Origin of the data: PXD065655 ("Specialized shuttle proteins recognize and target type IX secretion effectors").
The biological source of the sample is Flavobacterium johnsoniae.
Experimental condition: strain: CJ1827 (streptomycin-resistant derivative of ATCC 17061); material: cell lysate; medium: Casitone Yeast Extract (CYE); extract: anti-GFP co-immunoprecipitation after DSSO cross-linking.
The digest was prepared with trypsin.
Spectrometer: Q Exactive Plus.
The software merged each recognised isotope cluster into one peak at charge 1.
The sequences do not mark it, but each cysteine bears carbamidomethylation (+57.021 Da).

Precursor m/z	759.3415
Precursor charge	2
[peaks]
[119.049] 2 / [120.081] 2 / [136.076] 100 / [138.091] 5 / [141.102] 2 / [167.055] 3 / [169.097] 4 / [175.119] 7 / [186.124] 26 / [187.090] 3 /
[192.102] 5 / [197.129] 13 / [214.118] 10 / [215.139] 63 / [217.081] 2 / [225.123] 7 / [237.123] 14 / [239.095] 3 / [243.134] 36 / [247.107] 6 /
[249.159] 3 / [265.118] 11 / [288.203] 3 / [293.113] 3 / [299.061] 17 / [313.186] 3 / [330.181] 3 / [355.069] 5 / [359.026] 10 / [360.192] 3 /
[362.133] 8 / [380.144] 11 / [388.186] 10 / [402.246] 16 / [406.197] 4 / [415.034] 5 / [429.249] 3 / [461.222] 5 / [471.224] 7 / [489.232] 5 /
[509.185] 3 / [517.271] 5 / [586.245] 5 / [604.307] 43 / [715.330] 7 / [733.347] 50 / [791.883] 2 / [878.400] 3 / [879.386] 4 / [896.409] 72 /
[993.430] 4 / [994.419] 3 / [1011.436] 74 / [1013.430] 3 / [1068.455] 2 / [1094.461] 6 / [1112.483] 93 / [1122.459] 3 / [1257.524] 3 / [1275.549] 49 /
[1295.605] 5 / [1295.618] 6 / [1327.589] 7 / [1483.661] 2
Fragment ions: 175.12 y_1+ +R | 288.20 y_2+ +L | 402.25 y_3+ +N | 517.27 y_4+ +D | 604.31 y_5+ +S | 733.35 y_6+ +E | 896.41 y_7+ +Y | 1011.44 y_8+ +D | 1112.48 y_9+ +T | 1275.55 y_10+ +Y | 243.13 b_2+ +EL | 406.20 b_3+ +Y | 715.33 y_6-H2O+ | 878.40 y_7-H2O+ | 879.39 y_7-NH3+ | 993.43 y_8-H2O+ | 994.42 y_8-NH3+ | 225.12 b_2-H2O+ | 388.19 b_3-H2O+ | 489.23 b_4-H2O+ | 215.14 a_2+ | 217.08 int(TD) | 237.12 int(YT-CO) | 247.11 int(YT-H2O) | 265.12 int(YT) | 293.11 int(YE) | 362.13 int(YTD-H2O) | 380.14 int(YTD) | 509.19 int(TDYE) | 136.08 imm. Y
Rank 1: ELYTDYESDNLR, confident
Modifications: none
Molecular formula: C65H96N16O26
Calculated mass: 1516.6682 Da
Matched intensity: 80%
Bond coverage: 10 of 11
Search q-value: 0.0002
Precursor neutral mass: 1516.668 Da
Residues the ladder does not order: E1-L2